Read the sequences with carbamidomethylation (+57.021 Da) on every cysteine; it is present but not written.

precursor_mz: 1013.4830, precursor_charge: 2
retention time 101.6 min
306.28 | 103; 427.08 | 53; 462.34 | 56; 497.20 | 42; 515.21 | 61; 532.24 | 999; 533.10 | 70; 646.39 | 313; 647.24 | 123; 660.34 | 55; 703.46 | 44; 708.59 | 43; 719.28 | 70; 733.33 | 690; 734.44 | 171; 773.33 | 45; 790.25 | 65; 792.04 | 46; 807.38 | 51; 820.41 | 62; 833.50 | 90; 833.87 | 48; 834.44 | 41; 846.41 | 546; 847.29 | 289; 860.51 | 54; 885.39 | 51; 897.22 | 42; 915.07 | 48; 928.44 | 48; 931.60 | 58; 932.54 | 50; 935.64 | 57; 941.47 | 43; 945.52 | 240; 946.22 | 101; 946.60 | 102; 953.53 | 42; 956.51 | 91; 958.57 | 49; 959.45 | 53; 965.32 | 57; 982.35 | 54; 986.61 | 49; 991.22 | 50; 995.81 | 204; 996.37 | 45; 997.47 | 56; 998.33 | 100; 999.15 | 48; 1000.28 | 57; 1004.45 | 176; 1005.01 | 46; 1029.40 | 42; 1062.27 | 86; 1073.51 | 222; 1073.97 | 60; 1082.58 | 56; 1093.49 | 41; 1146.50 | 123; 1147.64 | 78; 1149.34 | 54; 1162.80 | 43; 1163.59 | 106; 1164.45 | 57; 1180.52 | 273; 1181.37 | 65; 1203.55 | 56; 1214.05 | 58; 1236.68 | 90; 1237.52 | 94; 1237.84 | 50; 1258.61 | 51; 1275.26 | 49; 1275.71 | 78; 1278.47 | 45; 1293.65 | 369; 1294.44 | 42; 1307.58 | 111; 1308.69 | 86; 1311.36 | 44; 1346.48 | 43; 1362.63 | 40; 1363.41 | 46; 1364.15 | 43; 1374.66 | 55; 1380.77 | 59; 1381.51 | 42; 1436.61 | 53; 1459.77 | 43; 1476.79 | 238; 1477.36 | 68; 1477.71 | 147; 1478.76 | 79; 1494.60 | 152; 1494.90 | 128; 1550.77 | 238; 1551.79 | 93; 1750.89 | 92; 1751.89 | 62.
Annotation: y2 = 306.28 | y4 = 532.24 | y5 = 646.39 | y6 = 733.33 | y7 = 846.41 | y8 = 945.52 | y9 = 1073.51 | y10 = 1236.68 | y11 = 1307.58 | y12 = 1436.61 | y13 = 1550.77 | y15 = 1750.89 | b6 = 719.28 | b7 = 790.25 | b8 = 953.53 | b10 = 1180.52 | b11 = 1293.65 | b12 = 1380.77 | b13 = 1494.60 | y4-NH3 = 515.21 | y8-NH3 = 928.44 | b7-NH3 = 773.33 | b10-NH3 = 1163.59 | b11-H2O = 1275.71 | b12-H2O = 1362.63 | b13-H2O = 1476.79 | prec-H2O++ = 1004.45 | y4 isotope = 533.10 | y5 isotope = 647.24 | y6 isotope = 734.44 | y7 isotope = 847.29 | b10-NH3 isotope = 1164.45 | b10 isotope = 1181.37 | y11 isotope = 1308.69 | y13 isotope = 1551.79 | y15 isotope = 1751.89
Suggested sequence: FQSINEAYQVLSNPEMR
How sure: very high
Modifications: none
Monoisotopic mass: 2024.9626 Da
Bond coverage: 12 of 16
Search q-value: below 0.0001
Source protein: Uncharacterized protein (AB1Y20_017101, A0AB34IBE3)
Measured neutral mass: 2024.951 Da
Order taken from the database: F1-Q2, S3-I4, P14-E15, M16-R17

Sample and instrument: The material is from Prymnesium parvum. Proteolysis was carried out with trypsin. Mass spectrometer Orbitrap Fusion, fragmentation CID. Expect fragment mass errors of up to 0.5 m/z.